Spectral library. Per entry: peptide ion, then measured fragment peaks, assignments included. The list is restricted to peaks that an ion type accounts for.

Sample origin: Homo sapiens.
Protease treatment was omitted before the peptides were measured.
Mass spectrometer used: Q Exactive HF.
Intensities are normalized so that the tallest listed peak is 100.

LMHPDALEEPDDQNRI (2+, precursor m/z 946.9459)
235.120 4 internal HP
364.181 7 b(3)-H2O
382.192 44 b(3)
530.305 10 y(4)
594.271 1 b(5)
645.334 11 y(5)
665.310 1 b(6)
756.355 2 y(13) 2+
778.389 1 b(7)
857.414 17 y(7)
986.454 8 y(8)
1036.479 6 b(9)
1097.484 1 y(9)-H2O
1115.502 13 y(9)
1299.623 16 y(11)
1414.645 2 y(12)
1494.674 3 y(13)-NH3
1511.703 66 y(13)
1630.746 6 y(14)-H2O
1648.761 18 y(14)
1649.764 25 y(14) iso1
1892.883 100 p
Chance of being right: 0.99

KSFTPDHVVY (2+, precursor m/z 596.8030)
84.081 42 imm K-NH3
101.108 2 a(1)
110.072 30 imm H
120.081 23 imm F
136.076 18 imm Y
171.149 3 internal VV-CO
182.081 10 y(1)
199.144 2 internal VV
281.149 7 y(2)
350.146 4 internal PDH
398.687 3 b(7)-NH3 2+
676.329 16 b(6)
729.355 8 y(6)
785.391 24 a(7)
795.379 3 b(7)-H2O
813.388 100 b(7)
912.451 20 b(8)
1064.502 4 y(9)
Chance of being right: 0.99

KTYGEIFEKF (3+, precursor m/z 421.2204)
102.055 15 imm E
120.081 100 imm F
136.076 16 imm Y
166.086 3 y(1)
213.123 8 b(2)-NH3
230.149 5 b(2)
277.155 6 y(2)-NH3
285.650 7 y(4) 2+
294.182 56 y(2)
322.141 5 internal TYG
350.134 9 internal YGE
405.213 21 y(3)-H2O
423.224 15 y(3)
450.236 6 b(4)
561.266 13 b(5)-H2O
570.292 22 y(4)
579.278 45 b(5)
Chance of being right: 0.99